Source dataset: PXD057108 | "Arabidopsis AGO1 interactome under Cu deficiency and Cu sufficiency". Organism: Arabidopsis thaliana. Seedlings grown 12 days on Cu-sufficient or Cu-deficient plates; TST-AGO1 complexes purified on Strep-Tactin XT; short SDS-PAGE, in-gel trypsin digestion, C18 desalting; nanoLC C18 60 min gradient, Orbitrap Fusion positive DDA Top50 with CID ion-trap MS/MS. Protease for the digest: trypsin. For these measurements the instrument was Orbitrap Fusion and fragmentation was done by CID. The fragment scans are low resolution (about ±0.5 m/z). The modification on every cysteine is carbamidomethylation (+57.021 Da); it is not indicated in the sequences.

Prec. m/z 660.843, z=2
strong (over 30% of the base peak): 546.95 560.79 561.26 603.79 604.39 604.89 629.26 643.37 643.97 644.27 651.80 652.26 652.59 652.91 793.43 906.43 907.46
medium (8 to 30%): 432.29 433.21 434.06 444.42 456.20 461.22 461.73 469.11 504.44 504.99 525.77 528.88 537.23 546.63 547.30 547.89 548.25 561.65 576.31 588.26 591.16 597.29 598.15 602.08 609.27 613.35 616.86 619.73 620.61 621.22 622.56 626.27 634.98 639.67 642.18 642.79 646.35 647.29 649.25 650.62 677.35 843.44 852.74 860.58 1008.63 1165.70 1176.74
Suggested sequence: LSLTNDTDKASR
Probability: 0.99
Formula: C53H93N17O22 | Calculated monoisotopic mass: 1319.6681 Da | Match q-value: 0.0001 | Measured neutral mass: 1319.671 Da
Matched peaks: 560.79 y10++, 652.26 precursor-H2O++, 604.39 y11++, 906.43 y8, 504.44 y9++, 461.22 y4, 576.31 y5, 677.35 y6, 626.27 b6-H2O, 843.44 b8-NH3